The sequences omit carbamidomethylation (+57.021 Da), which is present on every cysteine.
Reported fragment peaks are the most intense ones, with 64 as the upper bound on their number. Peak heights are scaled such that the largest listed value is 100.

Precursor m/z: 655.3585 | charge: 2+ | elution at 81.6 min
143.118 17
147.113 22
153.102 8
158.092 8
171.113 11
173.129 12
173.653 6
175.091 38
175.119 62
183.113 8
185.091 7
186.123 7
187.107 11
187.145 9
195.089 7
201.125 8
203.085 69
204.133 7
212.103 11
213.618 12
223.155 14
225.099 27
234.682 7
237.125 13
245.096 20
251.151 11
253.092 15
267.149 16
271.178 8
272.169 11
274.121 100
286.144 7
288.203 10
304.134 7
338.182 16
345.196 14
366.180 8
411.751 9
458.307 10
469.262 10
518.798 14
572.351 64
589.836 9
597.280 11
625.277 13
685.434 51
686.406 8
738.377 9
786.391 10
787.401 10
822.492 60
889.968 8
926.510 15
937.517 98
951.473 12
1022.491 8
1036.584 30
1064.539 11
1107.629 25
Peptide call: MAAVDHINAVLR
Confidence: confident, 99%
Formula: C56H96N18O16S | Share of listed intensity explained: 72% | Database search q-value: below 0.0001 | Stretches of unproven order: A9-V10
Labelled peaks:
143.118 17 [int(AV-CO)]
147.113 22 [?]
153.102 8 [?]
158.092 8 [y(1)-NH3]
171.113 11 [int(AV)]
173.129 12 [?]
173.653 6 [?]
175.091 38 [a(2)]
175.119 62 [y(1)]
183.113 8 [?]
185.091 7 [?]
186.123 7 [?]
187.107 11 [?]
187.145 9 [?]
195.089 7 [?]
201.125 8 [?]
203.085 69 [b(2)]
204.133 7 [?]
212.103 11 [?]
213.618 12 [?]
223.155 14 [int(HI-CO)]
225.099 27 [int(DH-CO)]
234.682 7 [?]
237.125 13 [?]
245.096 20 [?]
251.151 11 [int(HI)]
253.092 15 [int(DH)]
267.149 16 [?]
271.178 8 [y(2)-NH3]
272.169 11 [?]
274.121 100 [b(3)]
286.144 7 [?]
288.203 10 [y(2)]
304.134 7 [b(6)-H2O++]
338.182 16 [?]
345.196 14 [?]
366.180 8 [int(DHI)]
411.751 9 [y(7)++]
458.307 10 [y(4)]
469.262 10 [y(8)++]
518.798 14 [y(9)++]
572.351 64 [y(5)]
589.836 9 [y(11)++]
597.280 11 [a(6)]
625.277 13 [b(6)]
685.434 51 [y(6)]
686.406 8 [?]
738.377 9 [?]
786.391 10 [?]
787.401 10 [?]
822.492 60 [y(7)]
889.968 8 [?]
926.510 15 [?]
937.517 98 [y(8)]
951.473 12 [?]
1022.491 8 [b(10)]
1036.584 30 [y(9)]
1064.539 11 [?]
1107.629 25 [y(10)]

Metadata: Derived from Rattus norvegicus. Sample conditions: strain: Sprague-Dawley; material: liver; treatment: disulfiram; dose: 100 mg/kg body weight; medium: standard diet; time: 12 weeks. Proteins were subjected to digestion with trypsin. MS/MS on Q Exactive, fragmentation by HCD.